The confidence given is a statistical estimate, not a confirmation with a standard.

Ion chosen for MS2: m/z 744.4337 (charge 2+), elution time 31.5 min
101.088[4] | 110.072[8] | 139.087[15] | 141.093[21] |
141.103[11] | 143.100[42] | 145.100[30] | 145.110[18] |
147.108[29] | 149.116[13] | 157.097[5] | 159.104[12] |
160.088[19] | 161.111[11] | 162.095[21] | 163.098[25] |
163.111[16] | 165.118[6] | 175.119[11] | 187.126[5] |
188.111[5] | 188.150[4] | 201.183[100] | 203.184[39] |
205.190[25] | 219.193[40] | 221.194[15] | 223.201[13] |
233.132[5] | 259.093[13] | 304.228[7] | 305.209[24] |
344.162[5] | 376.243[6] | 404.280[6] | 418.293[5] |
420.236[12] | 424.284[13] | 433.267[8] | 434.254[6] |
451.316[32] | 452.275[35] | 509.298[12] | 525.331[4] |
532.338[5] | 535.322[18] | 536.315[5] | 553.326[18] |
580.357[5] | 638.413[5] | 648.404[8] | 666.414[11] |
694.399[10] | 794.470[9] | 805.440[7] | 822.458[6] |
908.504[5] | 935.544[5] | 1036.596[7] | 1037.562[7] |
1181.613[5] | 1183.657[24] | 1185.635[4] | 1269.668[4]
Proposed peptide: [+304.2054]-FTIQNEK[+304.2054]
Match probability: 99%
Other contenders: none close
PTMs: an iTRAQ 8-plex tag on the N-terminus and an iTRAQ 8-plex tag on K7
Monoisotopic mass: 1486.8605 Da
Intensity explained: 25%
From protein: Phospholipid scramblase 1 (PLSCR1, O15162)
Neutral mass: 1486.853 Da
Fragment assignments: 305.209 -> whole tag; 424.284 -> a1; 451.316 -> y1; 452.275 -> b1; 525.331 -> a2; 535.322 -> b2-H2O; 553.326 -> b2; 580.357 -> y2; 638.413 -> a3; 648.404 -> b3-H2O; 666.414 -> b3; 694.399 -> y3; 794.470 -> b4; 805.440 -> y4-NH3; 822.458 -> y4; 908.504 -> b5; 935.544 -> y5; 1036.596 -> y6; 1037.562 -> b6

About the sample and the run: Material from Homo sapiens was analysed. Recorded for this sample: material: uterosacral ligament connective tissue. enzyme=trypsin. Data were collected on Q Exactive.